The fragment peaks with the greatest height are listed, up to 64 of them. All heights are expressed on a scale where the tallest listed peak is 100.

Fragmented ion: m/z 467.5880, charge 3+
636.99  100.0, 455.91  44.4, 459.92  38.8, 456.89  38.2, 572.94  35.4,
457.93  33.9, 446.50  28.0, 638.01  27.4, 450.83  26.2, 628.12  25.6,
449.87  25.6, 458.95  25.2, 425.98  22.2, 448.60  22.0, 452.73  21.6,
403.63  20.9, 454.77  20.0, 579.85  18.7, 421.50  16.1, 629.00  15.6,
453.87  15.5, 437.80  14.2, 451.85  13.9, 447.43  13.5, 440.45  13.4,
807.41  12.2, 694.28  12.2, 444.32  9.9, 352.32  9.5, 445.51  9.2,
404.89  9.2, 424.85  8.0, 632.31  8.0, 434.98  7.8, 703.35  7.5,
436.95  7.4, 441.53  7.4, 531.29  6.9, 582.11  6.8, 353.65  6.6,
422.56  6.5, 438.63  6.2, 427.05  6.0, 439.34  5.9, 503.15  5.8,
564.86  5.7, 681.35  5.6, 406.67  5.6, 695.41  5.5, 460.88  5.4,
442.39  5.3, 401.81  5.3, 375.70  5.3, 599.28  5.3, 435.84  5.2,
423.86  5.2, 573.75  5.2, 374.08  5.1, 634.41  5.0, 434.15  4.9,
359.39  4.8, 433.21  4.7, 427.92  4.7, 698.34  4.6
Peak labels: 503.15 is y4+, 632.31 is y5+, 703.35 is y6+, 352.32 is y6++, 401.81 is y7++, 572.94 is y11++, 636.99 is y12++, 599.28 is b6+, 698.34 is b7+, 449.87 is b9++
Likeliest peptide: KQAAEAVAEEAKR (very strong)
Chemical formula: C58H101N19O21
Precursor mass error: +0.2 ppm
Explained intensity: 22%
Bonds covered: 6 of 12
Source protein: Small ribosomal subunit protein uS2 (rpsB, Q8E388)
Protein positions: 74-86
Observed mass: 1399.742 Da
Order not shown by the fragments: A3-A6, E10-R13

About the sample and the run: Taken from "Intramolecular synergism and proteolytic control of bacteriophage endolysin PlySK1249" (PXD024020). Species in the dataset: Streptococcus agalactiae FSL S3-026 and Streptococcus dysgalactiae subsp. equisimilis SK1249. Proteins were digested with trypsin. Fragments were measured at unit resolution, so match them within 0.5 m/z.